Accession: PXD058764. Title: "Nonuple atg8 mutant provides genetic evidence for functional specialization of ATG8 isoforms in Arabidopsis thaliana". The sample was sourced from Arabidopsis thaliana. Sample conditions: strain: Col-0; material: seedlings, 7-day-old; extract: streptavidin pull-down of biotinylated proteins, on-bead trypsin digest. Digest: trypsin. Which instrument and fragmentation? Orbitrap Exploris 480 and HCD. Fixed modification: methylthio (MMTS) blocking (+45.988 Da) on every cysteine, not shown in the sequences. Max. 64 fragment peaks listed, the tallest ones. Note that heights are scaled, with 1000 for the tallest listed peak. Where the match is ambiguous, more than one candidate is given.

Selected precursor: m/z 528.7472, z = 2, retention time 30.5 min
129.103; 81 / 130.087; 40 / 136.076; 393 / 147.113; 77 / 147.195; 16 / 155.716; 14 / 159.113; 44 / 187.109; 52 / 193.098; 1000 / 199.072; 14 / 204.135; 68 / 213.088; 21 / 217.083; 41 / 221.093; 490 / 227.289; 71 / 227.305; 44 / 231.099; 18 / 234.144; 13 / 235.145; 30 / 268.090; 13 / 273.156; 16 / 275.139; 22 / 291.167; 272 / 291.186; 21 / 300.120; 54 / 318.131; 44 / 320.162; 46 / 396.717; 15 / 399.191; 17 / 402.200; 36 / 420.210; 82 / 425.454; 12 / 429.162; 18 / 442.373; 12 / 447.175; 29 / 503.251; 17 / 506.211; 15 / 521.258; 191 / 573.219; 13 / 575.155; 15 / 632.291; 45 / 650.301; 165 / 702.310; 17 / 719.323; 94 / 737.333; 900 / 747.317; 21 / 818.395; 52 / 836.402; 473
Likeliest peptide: GYVSETESGK
How sure: very strong, 99%
Theoretical neutral mass: 1055.4771 Da
Precursor mass error: +2.6 ppm
Protein: Protochlorophyllide reductase B, chloroplastic (PORB, P21218)
Position in protein: 337-346
Species: Arabidopsis thaliana
Stretches of unproven order: G1-Y2
Marked peaks:
129.103; 81 [y1-H2O] / 130.087; 40 [y1-NH3] / 136.076; 393 [imm. Y] / 147.113; 77 [y1] / 147.195; 16 [?] / 155.716; 14 [?] / 159.113; 44 [?] / 187.109; 52 [y2-NH3] / 193.098; 1000 [a2] / 199.072; 14 [int SE-H2O] / 204.135; 68 [y2] / 213.088; 21 [int ET-H2O] / 217.083; 41 [int SE] / 221.093; 490 [b2] / 227.289; 71 [?] / 227.305; 44 [?] / 231.099; 18 [int ET] / 234.144; 13 [?] / 235.145; 30 [?] / 268.090; 13 [?] / 273.156; 16 [y3-H2O] / 275.139; 22 [?] / 291.167; 272 [y3] / 291.186; 21 [?] / 300.120; 54 [int SET-H2O] / 318.131; 44 [int SET] / 320.162; 46 [b3] / 396.717; 15 [?] / 399.191; 17 [?] / 402.200; 36 [y4-H2O] / 420.210; 82 [y4] / 425.454; 12 [?] / 429.162; 18 [?] / 442.373; 12 [?] / 447.175; 29 [int SETE] / 503.251; 17 [y5-H2O] / 506.211; 15 [?] / 521.258; 191 [y5] / 573.219; 13 [?] / 575.155; 15 [?] / 632.291; 45 [y6-H2O] / 650.301; 165 [y6] / 702.310; 17 [?] / 719.323; 94 [y7-H2O] / 737.333; 900 [y7] / 747.317; 21 [?] / 818.395; 52 [y8-H2O] / 836.402; 473 [y8]